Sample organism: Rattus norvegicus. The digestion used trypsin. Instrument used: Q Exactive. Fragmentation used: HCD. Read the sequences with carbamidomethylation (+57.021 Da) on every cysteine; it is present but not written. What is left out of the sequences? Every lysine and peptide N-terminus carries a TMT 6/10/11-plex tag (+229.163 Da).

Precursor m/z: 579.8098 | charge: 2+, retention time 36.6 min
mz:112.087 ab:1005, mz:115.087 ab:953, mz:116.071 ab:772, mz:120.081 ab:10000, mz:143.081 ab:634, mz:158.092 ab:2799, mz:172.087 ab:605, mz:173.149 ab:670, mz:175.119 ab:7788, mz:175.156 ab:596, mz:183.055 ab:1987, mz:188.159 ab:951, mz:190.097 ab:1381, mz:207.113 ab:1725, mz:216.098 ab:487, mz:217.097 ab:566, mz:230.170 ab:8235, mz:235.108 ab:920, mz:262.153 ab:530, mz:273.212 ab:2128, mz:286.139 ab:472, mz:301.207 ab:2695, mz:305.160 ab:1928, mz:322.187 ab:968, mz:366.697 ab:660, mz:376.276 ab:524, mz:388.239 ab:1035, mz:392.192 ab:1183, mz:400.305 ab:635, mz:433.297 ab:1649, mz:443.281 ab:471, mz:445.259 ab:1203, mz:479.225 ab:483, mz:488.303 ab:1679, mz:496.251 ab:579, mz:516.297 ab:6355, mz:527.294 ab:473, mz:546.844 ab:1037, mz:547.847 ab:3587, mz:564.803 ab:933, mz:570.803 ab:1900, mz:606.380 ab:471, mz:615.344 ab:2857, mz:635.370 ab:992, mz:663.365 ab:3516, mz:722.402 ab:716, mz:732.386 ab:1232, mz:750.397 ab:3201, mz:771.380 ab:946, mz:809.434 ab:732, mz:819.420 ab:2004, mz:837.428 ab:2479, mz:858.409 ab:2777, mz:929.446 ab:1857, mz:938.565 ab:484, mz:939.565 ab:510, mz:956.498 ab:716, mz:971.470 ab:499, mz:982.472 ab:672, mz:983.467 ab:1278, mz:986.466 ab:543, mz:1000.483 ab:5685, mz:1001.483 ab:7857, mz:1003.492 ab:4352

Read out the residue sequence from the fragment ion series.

In neutral form, the 2+ precursor at m/z 579.8098 has a mass of 1157.605 Da.

y fragments, read from the C-terminus, starting with one water and one proton (19.018):
y1 175.119: +156.101 = R
y2 322.187: +147.068 = F
y4 496.251: +174.064 = maybe S + S
y? 771.380: +275.129 = a gap that may be F + Q (this step gives no order)
y? 858.409: +87.029 = S
MH+ minus the last y ion: 300.20 = A with the terminal +229.16

The b series is read from the N-terminus and starts from a proton (1.007):
b1 301.207: +300.200 = A with the terminal +229.16
b2 388.239: +87.032 = S
b3 445.259: +57.020 = G
b4 516.297: +71.038 = A
b5 663.365: +147.068 = F
b6 750.397: +87.032 = S
b7 837.428: +87.031 = S
MH+ minus water minus the last b ion: 303.17 = a gap that may be F + R (this step gives no order)

Assigned peptide ASGAFSSFR, theoretical mass 1157.603 Da.

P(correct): 99%
Peaks accounted for: 112.087 [imm R-17] | 120.081 [imm F] | 158.092 [y1-17] | 175.119 [y1] | 207.113 [int FS-28] | 216.098 [int SGA] | 217.097 [int FS-18] | 230.170 [intact tag] | 235.108 [int FS] | 273.212 [a1] | 301.207 [b1] | 305.160 [y2-17] | 322.187 [y2] | 388.239 [b2] | 392.192 [y3-17] | 445.259 [b3] | 479.225 [y4-17] | 488.303 [a4] | 496.251 [y4] | 516.297 [b4] | 570.803 [precursor-18^2] | 635.370 [a5] | 663.365 [b5] | 722.402 [a6] | 732.386 [b6-18] | 750.397 [b6] | 771.380 [y7] | 809.434 [a7] | 819.420 [b7-18] | 837.428 [b7] | 858.409 [y8]